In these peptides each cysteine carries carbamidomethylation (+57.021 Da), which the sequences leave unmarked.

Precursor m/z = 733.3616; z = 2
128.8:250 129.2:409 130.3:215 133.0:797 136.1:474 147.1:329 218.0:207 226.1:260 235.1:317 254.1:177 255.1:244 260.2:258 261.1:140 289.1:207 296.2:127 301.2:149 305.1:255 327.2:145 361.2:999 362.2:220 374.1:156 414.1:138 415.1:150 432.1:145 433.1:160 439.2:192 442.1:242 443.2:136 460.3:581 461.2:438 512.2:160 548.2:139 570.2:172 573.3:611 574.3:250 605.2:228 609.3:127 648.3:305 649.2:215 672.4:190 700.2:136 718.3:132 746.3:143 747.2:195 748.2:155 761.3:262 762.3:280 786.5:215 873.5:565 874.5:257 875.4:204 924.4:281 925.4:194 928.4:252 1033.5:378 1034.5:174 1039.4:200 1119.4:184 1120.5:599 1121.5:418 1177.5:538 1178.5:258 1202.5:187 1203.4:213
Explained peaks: y1 = 147.1, y2 = 260.2, y3 = 361.2, y4 = 460.3, y5 = 573.3, y6 = 672.4, y7 = 786.5, y8 = 873.5, y9 = 1033.5, y10 = 1120.5, y11 = 1177.5, b3 = 289.1, b5 = 433.1, b5-H2O = 415.1, y3 M+1 = 362.2, y5 M+1 = 574.3, y8 M+1 = 874.5, y9 M+1 = 1034.5, y10 M+1 = 1121.5, y11 M+1 = 1178.5
Call: GACGSCSNVLVTLK (prob. 99%)
Modified residues: only the fixed ones
Molecular formula: C59H104N18O21S2
Calculated monoisotopic mass: 1464.7065 Da
Precursor error: +1.5 ppm
Share of listed intensity explained: 42%
Bond coverage: 11 of 13
Observed mass: 1464.709 Da

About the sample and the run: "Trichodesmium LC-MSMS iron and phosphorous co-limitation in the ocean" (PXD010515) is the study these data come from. Sample species: Trichodesmium erythraeum IMS101. Digestion of the proteins employed trypsin. Run on Orbitrap Fusion. Fragment m/z values are accurate only to about 0.5.